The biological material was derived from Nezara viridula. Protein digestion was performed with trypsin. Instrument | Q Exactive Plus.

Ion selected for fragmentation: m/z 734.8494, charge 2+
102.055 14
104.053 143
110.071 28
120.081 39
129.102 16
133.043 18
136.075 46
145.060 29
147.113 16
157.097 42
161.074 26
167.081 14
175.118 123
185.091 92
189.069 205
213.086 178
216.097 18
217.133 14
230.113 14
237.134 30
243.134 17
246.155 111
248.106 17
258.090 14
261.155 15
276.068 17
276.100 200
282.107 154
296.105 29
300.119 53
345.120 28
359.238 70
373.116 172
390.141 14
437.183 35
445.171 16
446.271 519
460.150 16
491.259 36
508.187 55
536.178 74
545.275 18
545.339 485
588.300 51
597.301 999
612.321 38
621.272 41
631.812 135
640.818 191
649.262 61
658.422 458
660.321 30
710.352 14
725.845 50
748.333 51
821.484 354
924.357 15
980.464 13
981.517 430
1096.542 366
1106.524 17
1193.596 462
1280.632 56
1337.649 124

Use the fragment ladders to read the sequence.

The precursor appears at m/z 734.8494 with charge 2+; its neutral mass is 1467.684 Da.

y series, C-terminal residue first, counted from water plus a proton (19.018):
y1 175.118: +156.100 = R
y2 246.155: +71.037 = A
y3 359.238: +113.083 = L/I
y4 446.271: +87.033 = S
y5 545.339: +99.068 = V
y6 658.422: +113.083 = L/I
y7 821.484: +163.062 = Y
y8 981.517: +160.033 = C(+57.02)
y9 1096.542: +115.025 = D
y10 1193.596: +97.054 = P
y11 1280.632: +87.036 = S
y12 1337.649: +57.017 = G
End of the y ladder to MH+: 131.04 = M

b ladder (N-terminus first), start = proton (1.007):
b2 189.069: +188.062 = possibly G + M, or S + T
b3 276.100: +87.031 = S
b 924.357: +648.257 = an open gap

Calculated mass 1467.685 Da; matched peptide MGSPDC(+57.02)YLVSLAR. Caveat: nothing in these steps tells L from I.

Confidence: 0.99
Assignments: y1 175.118 | y2 246.155 | y3 359.238 | y4 446.271 | y5 545.339 | y6 658.422 | y7 821.484 | y8 981.517 | y8++ 491.259 | y9 1096.542 | y10 1193.596 | y10++ 597.301 | y11 1280.632 | y11++ 640.818 | y12 1337.649 | b2 189.069 | b3 276.100 | b8 924.357 | y10-H2O++ 588.300 | y11-H2O++ 631.812 | y12-H2O++ 660.321 | b3-H2O 258.090 | a2 161.074 | a3 248.106 | p-H2O++ 725.845 | GS internal 145.060 | SP-CO internal 157.097 | SP-H2O internal 167.081 | SP internal 185.091 | PD internal 213.086 | SPD-H2O internal 282.107 | SPD internal 300.119 | PDC(+57.02) internal 373.116 | C(+57.02)YL internal 437.183 | SPDC(+57.02) internal 460.150 | PDC(+57.02)Y internal 536.178 | PDC(+57.02)YL internal 649.262 | PDC(+57.02)YLV internal 748.333 | imm(M) 104.053 | imm(C(cam)) 133.043 | imm(Y) 136.075